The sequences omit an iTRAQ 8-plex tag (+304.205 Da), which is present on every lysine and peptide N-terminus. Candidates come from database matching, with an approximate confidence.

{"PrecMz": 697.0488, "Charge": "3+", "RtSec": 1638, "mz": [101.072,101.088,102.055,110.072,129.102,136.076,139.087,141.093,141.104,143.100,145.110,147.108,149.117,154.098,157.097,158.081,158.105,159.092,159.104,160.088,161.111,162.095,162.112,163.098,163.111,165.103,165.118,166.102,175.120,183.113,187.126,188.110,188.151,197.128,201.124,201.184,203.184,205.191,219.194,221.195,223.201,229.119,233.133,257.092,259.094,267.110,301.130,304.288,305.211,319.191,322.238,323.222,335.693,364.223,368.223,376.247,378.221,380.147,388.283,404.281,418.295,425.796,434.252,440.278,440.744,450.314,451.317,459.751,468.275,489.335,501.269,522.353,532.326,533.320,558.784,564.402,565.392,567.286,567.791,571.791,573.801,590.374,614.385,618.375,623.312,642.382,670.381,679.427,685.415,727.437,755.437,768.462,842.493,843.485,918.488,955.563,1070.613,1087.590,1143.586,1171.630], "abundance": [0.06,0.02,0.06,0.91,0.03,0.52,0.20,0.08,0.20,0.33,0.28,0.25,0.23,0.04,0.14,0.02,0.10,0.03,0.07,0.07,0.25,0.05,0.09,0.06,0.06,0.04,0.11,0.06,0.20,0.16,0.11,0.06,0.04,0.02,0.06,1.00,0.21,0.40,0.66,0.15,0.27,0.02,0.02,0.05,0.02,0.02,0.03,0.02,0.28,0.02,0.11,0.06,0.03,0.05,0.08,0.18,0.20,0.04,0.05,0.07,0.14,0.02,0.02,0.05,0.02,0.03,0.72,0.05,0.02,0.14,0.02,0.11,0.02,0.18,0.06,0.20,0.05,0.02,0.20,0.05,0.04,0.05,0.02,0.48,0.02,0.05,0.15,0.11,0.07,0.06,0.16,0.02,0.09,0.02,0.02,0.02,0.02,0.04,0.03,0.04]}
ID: ALEHYTDLYDIK 99%
Formula: C82[13C]14H149N21[15N]2O28 | Mass error: -5.1 ppm | Matched intensity: 36% | Cleavages seen: 11 of 11 | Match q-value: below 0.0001 | Neutral mass: 2088.125 Da | Order taken from the database: none
Fragment matches: E immonium (102.06) | H immonium (110.07) | Y immonium (136.08) | intact tag (305.21) | b(1) (376.25) | b(4)^2 (378.22) | internal-YTD (380.15) | y(1) (451.32) | b(5)^2 (459.75) | b(2) (489.34) | b(6)-H2O^2 (501.27) | b(7)-H2O^2 (558.78) | y(2) (564.40) | b(7)^2 (567.79) | a(3) (590.37) | b(3) (618.38) | y(3) (679.43) | a(4) (727.44) | b(4) (755.44) | y(4) (842.49) | b(5) (918.49) | y(5) (955.56) | y(6) (1070.61) | y(7) (1171.63)

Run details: Source species: Acanthochromis polyacanthus. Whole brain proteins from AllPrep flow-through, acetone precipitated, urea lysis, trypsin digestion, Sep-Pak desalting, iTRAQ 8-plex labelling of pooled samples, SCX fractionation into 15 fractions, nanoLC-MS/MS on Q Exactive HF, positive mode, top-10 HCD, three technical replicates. Conditions of this sample: material: whole brain; time: juvenile, 5 weeks old; extract: protein, tryptic peptides, SCX fractionated; mixed channels: control and elevated CO2 (short-term, long-term, inter-generational) for sensitive and tolerant parental phenotypes. The proteins had been digested by trypsin. The instrument was Q Exactive HF.